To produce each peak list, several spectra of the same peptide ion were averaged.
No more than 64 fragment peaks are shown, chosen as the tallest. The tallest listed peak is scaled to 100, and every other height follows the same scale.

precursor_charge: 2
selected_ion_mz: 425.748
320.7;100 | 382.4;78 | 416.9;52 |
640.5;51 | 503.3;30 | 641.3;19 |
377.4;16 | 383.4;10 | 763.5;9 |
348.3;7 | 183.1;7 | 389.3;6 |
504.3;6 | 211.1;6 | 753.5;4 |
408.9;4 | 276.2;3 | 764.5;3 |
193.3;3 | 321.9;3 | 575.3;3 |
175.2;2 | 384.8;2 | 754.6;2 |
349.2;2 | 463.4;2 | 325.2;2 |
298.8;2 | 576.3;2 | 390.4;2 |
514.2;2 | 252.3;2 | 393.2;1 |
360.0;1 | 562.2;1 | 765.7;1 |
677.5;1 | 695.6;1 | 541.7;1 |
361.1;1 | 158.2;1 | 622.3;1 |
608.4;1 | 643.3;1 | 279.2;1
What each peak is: 175.2 y1, 276.2 y2, 389.3 y3, 503.3 y4, 640.5 y5, 320.7 y5^2+, 753.5 y6, 377.4 y6^2+, 211.1 b2, 348.3 b3, 575.3 b5, 193.3 b2-H2O, 183.1 a2, 416.9 precursor-H2O^2+, 390.4 y3 isotope, 504.3 y4 isotope, 754.6 y6 isotope
Candidates:
- PLHNLTR [high, 99%]
Mods: none; Molecular formula: C37H63N13O10; Calculated monoisotopic mass: 849.4821 Da; Bonds covered: 6 of 6; Species: Escherichia coli; Residues whose order the peaks leave open: none

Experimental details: Origin (species): Escherichia coli. Peptide fragmentation: CID. Low-resolution MS/MS; allow 0.5 m/z on fragment masses.